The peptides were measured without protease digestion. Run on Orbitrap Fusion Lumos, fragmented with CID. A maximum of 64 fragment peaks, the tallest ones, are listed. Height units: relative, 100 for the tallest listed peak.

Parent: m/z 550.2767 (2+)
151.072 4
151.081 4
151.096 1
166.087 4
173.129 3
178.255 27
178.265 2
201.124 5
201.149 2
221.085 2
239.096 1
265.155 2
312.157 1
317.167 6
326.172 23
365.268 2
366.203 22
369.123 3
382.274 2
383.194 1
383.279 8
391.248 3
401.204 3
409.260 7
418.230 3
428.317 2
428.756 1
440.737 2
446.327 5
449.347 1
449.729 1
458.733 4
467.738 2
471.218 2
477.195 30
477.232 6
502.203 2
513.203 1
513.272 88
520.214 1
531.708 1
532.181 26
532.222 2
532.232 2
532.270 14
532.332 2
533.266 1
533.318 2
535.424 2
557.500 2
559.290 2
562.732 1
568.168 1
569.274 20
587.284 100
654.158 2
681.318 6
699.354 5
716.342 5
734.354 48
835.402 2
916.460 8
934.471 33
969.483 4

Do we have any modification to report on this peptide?
Modifications to report: none.

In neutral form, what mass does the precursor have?
Take the m/z, subtract 1.00728, multiply what remains by 2, and you get 1098.539 Da.

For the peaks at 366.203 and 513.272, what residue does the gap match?
Delta = 147.069; match: phenylalanine (F) (residue mass 147.068).

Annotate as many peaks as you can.
166.09: y1
265.16: y2
366.20: y3
513.27: y4
699.35: y5
401.20: b4
587.28: b5
734.35: b6
835.40: b7
934.47: b8
312.16: b3-H2O
383.19: b4-H2O
569.27: b5-H2O
716.34: b6-H2O
916.46: b8-H2O
559.29: a5
173.13: internal SI-CO
201.12: internal SI

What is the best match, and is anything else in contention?
ESIAWFTVF [very high]